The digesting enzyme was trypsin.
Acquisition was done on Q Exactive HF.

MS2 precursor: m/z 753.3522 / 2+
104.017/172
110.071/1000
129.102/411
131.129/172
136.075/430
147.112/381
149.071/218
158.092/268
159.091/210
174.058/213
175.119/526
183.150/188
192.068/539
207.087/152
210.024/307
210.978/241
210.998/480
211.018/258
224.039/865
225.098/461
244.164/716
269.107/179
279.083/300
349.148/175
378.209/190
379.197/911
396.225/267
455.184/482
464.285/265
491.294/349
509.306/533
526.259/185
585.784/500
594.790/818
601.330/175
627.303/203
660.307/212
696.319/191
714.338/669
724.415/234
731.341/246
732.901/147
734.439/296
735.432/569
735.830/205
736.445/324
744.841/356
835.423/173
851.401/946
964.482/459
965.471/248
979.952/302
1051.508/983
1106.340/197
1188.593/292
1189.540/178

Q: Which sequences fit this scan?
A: WMHSLHSTYTSR (very high)

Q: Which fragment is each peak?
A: 110.071 = imm(H), 136.075 = imm(Y), 158.092 = y1-NH3, 159.091 = imm(W), 175.119 = y1, 207.087 = HS-H2O internal, 225.098 = HS internal, 269.107 = MH internal, 455.184 = b3, 526.259 = y4, 585.784 = y10-H2O 2+, 594.790 = y10 2+, 627.303 = y5, 660.307 = y11 2+, 696.319 = y6-H2O, 714.338 = y6, 744.841 = precursor-NH3 2+, 851.401 = y7, 964.482 = y8, 1051.508 = y9

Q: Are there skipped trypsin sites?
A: Zero missed sites.

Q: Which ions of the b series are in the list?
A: b3.

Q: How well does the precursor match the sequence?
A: That is an error of +1.1 ppm, since the calculated m/z is 753.3513.